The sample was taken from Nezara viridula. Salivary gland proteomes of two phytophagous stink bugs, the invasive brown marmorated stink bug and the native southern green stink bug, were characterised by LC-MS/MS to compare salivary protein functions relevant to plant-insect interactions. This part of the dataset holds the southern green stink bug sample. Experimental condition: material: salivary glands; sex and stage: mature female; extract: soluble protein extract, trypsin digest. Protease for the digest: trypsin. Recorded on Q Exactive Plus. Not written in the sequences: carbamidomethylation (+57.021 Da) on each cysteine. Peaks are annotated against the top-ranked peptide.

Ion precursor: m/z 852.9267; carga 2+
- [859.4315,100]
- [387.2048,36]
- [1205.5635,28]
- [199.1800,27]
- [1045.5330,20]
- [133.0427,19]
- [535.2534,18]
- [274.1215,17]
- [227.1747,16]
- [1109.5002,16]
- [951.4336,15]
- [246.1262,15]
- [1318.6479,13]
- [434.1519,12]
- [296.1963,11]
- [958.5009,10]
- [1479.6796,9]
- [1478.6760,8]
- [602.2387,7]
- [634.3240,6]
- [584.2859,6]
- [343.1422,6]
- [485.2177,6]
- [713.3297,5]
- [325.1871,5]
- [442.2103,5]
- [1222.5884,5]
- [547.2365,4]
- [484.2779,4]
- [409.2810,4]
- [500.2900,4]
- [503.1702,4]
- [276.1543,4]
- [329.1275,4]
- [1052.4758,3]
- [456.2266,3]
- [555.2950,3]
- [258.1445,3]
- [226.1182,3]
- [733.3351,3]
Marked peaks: 276.1543 [y2 +EK] | 535.2534 [y4 +CV] | 634.3240 [y5 +V] | 859.4315 [y7 +PQ] | 958.5009 [y8 +V] | 1045.5330 [y9 +S] | 1205.5635 [y10 +C] | 1318.6479 [y11 +L] | 1478.6760 [y12 +C] | 227.1747 [b2 +II] | 387.2048 [b3 +C] | 500.2900 [b4 +L] | 258.1445 [y2-H2O] | 199.1800 [a2] | 226.1182 [internal-PQ] | 246.1262 [internal-IC-CO] | 274.1215 [internal-IC] | 325.1871 [internal-VPQ] | 434.1519 [internal-CLC] | 485.2177 [internal-PQVC] | 547.2365 [internal-ICLC] | 584.2859 [internal-PQVCV] | 713.3297 [internal-PQVCVE] | 133.0427 [Imm-C(cam)] | 1479.6796 [y12 M+1]
Peptide call: IICLCSVPQVCVEK (0.99)
Modifications: only the fixed ones
Formula: C72H125N19O22S3
Calculated mass: 1703.8409 Da
Mass error: -1.2 ppm
Matched intensity: 81%
Protein: Alanine--tRNA ligase (NEZAVI_LOCUS494, A0A9P0DY89)
Protein positions: 899-912
Measured neutral mass: 1703.839 Da
Order not fixed by the main ion series: P8-Q9, C11-V12, E13-K14